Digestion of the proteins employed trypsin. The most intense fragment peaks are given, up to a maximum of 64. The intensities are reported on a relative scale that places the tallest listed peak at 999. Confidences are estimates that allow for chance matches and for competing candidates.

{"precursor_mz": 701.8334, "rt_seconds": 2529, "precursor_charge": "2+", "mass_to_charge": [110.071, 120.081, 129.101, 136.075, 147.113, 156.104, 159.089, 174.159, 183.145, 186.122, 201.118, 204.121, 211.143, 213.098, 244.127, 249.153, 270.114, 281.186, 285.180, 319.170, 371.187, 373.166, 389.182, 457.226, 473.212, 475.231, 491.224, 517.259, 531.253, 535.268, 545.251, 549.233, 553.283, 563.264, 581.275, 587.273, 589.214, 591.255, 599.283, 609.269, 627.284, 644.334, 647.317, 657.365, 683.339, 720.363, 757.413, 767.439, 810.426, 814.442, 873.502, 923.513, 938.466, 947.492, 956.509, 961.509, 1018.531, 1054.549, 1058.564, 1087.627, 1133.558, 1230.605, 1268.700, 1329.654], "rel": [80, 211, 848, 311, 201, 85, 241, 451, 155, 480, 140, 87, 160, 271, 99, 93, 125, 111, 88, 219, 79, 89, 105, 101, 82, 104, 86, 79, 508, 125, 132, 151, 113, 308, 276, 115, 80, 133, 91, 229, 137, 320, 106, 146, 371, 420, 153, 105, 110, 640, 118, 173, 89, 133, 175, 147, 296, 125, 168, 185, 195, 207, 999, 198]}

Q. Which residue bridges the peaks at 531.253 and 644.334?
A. gap=113.081; residue=leucine or isoleucine (L/I); residue mass=113.084

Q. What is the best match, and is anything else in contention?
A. GDPDGFGLLPDGSR
Reliability: 99%
Close rivals: none

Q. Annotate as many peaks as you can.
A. 319.170 = y3; 531.253 = y5; 644.334 = y6; 757.413 = y7; 814.442 = y8; 961.509 = y9; 1018.531 = y10; 1133.558 = y11; 1230.605 = y12; 589.214 = b6; 120.081 = immonium F